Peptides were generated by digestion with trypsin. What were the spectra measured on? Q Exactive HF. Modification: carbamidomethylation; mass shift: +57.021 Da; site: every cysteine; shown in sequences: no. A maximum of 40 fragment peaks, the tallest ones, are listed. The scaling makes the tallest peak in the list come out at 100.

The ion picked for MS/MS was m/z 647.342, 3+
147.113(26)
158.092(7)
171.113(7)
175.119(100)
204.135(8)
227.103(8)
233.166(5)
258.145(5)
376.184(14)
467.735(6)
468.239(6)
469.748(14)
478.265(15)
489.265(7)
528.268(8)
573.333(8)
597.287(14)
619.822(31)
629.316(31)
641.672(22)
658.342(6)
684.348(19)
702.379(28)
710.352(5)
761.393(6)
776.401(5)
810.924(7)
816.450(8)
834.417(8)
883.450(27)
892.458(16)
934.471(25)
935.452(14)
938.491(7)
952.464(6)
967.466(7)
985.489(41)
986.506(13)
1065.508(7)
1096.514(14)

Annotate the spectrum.
y_1 +R 175.12 | y_5 573.33 | y_6 +E 702.38 | y_9 +PAD 985.49 | y_15(2+) 810.92 | y_16(2+) +Y 892.46 | b_4 528.27 | b_8(2+) 478.27 | b_11(2+) +PAD 619.82 | b_12(2+) +E 684.35 | b_14(2+) +IA 776.40 | b_16(2+) +VD 883.45 | y_1-17 158.09 | b_8-17 938.49 | b_8-17(2+) 469.75 | prec-17(3+) 641.67 | internal AV 171.11 | internal PADEIA 597.29

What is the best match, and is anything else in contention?
RYAHLSARPADEIAVDR
Conf.: confident

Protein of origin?
Fascin (FSCN1, Q16658), residues 151 to 167.

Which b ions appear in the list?
b4, b8, b11, b12, b14 and b16.